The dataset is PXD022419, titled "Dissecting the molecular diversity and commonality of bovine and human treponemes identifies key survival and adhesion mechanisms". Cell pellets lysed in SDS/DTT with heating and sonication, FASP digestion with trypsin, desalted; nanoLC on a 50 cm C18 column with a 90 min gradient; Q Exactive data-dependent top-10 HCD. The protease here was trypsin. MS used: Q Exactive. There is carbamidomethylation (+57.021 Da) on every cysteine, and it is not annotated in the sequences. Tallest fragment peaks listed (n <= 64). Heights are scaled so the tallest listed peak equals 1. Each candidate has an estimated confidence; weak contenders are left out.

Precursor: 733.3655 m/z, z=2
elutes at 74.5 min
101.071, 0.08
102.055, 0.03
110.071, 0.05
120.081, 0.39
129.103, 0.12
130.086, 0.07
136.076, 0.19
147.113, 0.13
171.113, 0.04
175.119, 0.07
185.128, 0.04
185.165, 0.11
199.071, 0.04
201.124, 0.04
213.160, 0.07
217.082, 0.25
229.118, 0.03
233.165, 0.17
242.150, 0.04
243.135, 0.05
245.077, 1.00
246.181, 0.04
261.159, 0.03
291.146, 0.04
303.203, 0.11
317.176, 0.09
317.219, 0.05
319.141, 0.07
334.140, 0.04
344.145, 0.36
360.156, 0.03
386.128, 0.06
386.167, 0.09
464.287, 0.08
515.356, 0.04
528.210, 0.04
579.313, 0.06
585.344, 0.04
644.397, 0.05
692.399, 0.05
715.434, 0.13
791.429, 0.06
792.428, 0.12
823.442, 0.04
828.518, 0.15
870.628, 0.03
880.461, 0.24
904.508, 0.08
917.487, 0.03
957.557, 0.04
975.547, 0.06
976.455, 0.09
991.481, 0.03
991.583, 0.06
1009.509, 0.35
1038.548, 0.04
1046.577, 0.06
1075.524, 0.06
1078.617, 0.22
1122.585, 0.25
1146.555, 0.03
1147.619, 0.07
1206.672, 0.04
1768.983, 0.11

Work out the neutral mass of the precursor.
The calculation (m/z − 1.00728) × 2 returns 1464.716 Da.

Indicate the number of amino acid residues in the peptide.
The peptide has 13 residues.

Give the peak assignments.
y1 (147.113) | y2 (246.181) | y3 (317.219) | y4 (464.287) | y5 (579.313) | y6 (692.399) | y7 (823.442) | y8 (880.461) | y9 (1009.509) | y10 (1122.585) | b2 (245.077) | b3 (344.145) | y1-H2O (129.103) | y1-NH3 (130.086) | a2 (217.082) | internal-AV (171.113) | internal-VI-CO (185.165) | internal-EV-CO (201.124) | internal-VI (213.160) | internal-EV (229.118) | internal-IE (243.135) | internal-DFA (334.140) | internal-MID (360.156) | imm(E) (102.055) | imm(F) (120.081)

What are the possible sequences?
DEVIEGMIDFAVK 0.99
Probable co-eluting peptide: FLQSYLAELVGVK (2+), giving b2 (261.159) | y3 (303.203) | y5 (515.356) | y6 (644.397) | y7 (715.434) | y8 (828.518) | y9 (991.583) | y10 (1078.617) | y11 (1206.672)